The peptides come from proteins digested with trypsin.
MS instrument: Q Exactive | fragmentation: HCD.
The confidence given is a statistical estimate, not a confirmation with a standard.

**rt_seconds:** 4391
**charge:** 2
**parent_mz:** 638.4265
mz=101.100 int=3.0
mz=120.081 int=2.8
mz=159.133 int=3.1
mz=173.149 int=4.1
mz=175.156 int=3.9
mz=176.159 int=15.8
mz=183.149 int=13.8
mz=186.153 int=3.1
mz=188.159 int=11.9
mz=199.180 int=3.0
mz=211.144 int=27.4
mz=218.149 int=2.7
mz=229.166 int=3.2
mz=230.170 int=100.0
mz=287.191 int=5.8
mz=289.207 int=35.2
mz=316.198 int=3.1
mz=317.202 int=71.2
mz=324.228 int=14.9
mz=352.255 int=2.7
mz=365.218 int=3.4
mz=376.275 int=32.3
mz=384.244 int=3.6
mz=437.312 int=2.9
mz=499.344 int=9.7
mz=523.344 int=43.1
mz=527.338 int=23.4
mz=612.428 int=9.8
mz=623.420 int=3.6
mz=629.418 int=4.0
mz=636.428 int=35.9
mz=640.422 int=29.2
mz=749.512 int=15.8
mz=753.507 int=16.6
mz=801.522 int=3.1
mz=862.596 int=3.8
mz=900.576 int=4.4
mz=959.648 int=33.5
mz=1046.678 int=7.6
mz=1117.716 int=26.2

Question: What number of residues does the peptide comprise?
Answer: 7 residues.

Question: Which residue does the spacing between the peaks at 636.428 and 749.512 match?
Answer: That is a gap of 113.084, so it matches leucine or isoleucine (L/I) (residue mass 113.084).

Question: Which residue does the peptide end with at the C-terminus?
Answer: Lysine, symbol K.

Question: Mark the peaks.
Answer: tag ion 230.170; b1 317.202; y2 523.344; y3 636.428; a1 289.207; y6 959.648; y1 376.275; b4 640.422; internal-PL 211.144; b3 527.338; b5 753.507; y4 749.512; internal-PLI 324.228; internal-PL-CO 183.149; a4 612.428; a3 499.344; b6 900.576; parent-H2O++ 629.418; y5 862.596; internal-PLII 437.312; immonium F 120.081

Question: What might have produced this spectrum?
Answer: (tmt)-SPLIIFK(tmt) - good, 95%

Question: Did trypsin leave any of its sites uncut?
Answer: Missed sites: 0.

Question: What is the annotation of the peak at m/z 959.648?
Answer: The signal at m/z 959.648 is annotated y6: the last 6 residues (PLIIFK), charge 1+.